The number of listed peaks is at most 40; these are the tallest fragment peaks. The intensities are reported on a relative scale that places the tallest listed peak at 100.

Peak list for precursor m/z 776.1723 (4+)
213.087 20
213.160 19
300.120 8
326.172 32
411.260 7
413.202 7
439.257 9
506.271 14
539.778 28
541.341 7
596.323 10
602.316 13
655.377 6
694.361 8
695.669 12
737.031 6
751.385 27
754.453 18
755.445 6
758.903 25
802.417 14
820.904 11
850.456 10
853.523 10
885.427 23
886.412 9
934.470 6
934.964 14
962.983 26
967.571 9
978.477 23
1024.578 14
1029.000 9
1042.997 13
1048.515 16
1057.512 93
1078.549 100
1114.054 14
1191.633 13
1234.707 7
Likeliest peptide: KADIINVVNGPITYSPDILPMVGPHQ(+0.98)GVR (more likely than not)
Measured neutral mass: 3100.660 Da
Assignments:
213.087 20 internal-PD
213.160 19 ?
300.120 8 internal-SPD
326.172 32 internal-PDI
411.260 7 ?
413.202 7 internal-SPDI
439.257 9 internal-PDIL
506.271 14 y14^3+
539.778 28 y10^2+
541.341 7 b5
596.323 10 y11^2+
602.316 13 ?
655.377 6 b6
694.361 8 y6
695.669 12 ?
737.031 6 ?
751.385 27 y7
754.453 18 b7
755.445 6 ?
758.903 25 y14^2+
802.417 14 y15^2+
820.904 11 ?
850.456 10 y8
853.523 10 b8
885.427 23 ?
886.412 9 ?
934.470 6 y17^2+
934.964 14 y17^2+ M+1
962.983 26 ?
967.571 9 b9
978.477 23 ?
1024.578 14 b10
1029.000 9 ?
1042.997 13 ?
1048.515 16 ?
1057.512 93 ?
1078.549 100 y10
1114.054 14 ?
1191.633 13 y11
1234.707 7 b12

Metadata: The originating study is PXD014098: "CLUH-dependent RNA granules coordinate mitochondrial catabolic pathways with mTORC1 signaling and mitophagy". This sample is of Mus musculus origin. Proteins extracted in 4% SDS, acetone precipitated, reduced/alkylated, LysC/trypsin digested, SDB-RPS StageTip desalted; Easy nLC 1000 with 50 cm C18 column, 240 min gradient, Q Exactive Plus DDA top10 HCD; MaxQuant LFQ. Recorded for this sample: material: primary hepatocytes; genotype: liver-specific Cluh knockout. The protein sample was treated with trypsin for digestion. Peptides were fragmented with HCD.